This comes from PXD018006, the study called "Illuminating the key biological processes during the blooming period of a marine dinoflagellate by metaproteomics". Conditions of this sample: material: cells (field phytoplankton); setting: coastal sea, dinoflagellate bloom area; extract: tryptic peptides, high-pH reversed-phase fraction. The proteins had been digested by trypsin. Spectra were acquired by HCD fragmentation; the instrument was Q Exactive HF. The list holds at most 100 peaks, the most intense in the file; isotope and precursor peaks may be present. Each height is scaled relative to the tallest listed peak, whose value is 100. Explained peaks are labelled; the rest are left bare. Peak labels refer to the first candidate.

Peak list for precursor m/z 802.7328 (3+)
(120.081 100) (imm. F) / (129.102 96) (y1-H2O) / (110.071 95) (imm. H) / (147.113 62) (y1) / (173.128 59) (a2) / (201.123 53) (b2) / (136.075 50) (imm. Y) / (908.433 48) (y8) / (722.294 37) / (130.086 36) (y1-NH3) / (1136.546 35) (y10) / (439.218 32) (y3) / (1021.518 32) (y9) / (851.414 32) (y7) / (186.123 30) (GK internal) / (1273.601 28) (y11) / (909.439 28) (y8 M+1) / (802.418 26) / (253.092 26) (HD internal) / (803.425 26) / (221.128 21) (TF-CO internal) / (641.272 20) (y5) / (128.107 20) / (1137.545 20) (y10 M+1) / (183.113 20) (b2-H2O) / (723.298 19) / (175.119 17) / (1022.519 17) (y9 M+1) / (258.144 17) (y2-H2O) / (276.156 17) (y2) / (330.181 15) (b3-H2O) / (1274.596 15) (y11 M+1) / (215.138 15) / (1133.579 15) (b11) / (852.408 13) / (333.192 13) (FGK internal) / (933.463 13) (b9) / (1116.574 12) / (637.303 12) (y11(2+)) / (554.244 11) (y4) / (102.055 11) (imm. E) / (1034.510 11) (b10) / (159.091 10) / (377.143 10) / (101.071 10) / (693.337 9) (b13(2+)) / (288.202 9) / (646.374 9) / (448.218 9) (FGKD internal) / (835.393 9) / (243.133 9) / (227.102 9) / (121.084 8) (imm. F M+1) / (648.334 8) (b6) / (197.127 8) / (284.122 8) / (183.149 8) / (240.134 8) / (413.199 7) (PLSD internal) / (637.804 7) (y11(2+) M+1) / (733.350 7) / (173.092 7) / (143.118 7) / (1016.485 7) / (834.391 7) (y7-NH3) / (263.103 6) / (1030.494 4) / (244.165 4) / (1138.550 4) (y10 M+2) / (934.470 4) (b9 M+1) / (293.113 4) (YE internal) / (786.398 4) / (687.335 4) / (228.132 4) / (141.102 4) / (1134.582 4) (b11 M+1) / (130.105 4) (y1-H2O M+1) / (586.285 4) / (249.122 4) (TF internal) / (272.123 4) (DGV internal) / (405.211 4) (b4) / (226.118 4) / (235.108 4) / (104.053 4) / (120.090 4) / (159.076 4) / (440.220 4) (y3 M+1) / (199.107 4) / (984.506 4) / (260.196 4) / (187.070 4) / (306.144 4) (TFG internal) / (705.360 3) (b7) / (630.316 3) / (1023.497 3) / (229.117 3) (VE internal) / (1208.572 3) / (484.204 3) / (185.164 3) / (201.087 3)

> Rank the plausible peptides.
VTFGKDGVETVHDLGPLSDYEK (confidence 99%)

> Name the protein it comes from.
malate dehydrogenase (PCOR1329_LOCUS30195, A0ABN9SJY1, Prorocentrum cordatum), residues 2182 to 2203; number of other genes with the same peptide: 2.

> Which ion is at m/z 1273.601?
m/z 1273.601 = y11; the last 11 residues (HDLGPLSDYEK), charge 1+.

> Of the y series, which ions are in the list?
y1, y2, y3, y4, y5, y7, y8, y9, y10 and y11.

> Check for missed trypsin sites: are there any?
1; cleavage was missed after K5.